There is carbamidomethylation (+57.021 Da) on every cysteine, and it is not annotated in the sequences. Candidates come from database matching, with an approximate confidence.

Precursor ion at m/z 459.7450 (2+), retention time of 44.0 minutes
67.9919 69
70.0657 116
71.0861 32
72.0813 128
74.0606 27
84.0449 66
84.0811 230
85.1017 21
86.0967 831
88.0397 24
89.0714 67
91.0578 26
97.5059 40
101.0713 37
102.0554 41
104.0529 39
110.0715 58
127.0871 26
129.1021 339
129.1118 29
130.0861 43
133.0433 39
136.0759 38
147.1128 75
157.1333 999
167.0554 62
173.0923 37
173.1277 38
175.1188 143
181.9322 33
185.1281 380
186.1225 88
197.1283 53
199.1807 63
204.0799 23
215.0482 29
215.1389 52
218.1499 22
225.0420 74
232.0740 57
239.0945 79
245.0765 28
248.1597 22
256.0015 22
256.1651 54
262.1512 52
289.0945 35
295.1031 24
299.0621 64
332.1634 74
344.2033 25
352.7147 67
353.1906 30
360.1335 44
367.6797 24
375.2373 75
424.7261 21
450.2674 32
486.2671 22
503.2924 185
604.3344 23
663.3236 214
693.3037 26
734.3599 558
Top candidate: AIACQLSR [99%]
Precursor mass error: +0.2 ppm; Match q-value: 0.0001; From protein: Probable arginine--tRNA ligase, mitochondrial (RARS2, Q5T160); Residues: 8-15; Observed mass: 917.475 Da
Matched peaks: 157.1333 a(2) | 86.0967 Imm-L/I | 734.3599 y(6) | 185.1281 b(2) | 663.3236 y(5) | 503.2924 y(4) | 175.1188 y(1) | 375.2373 y(3) | 332.1634 y(5)^2 | 84.0449 Imm-Q-NH3 | 232.0740 internal AC | 256.1651 b(3) | 262.1512 y(2) | 360.1335 internal ACQ | 133.0433 Imm-C(cam) | 101.0713 Imm-Q | 289.0945 internal CQ | 129.1118 Imm-R | 367.6797 y(6)^2 | 204.0799 internal AC-CO | 486.2671 y(4)-NH3

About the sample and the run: Species listed for the study: Homo sapiens and Mus musculus. Cleaved with trypsin. Tandem mass spectra were obtained on Q Exactive.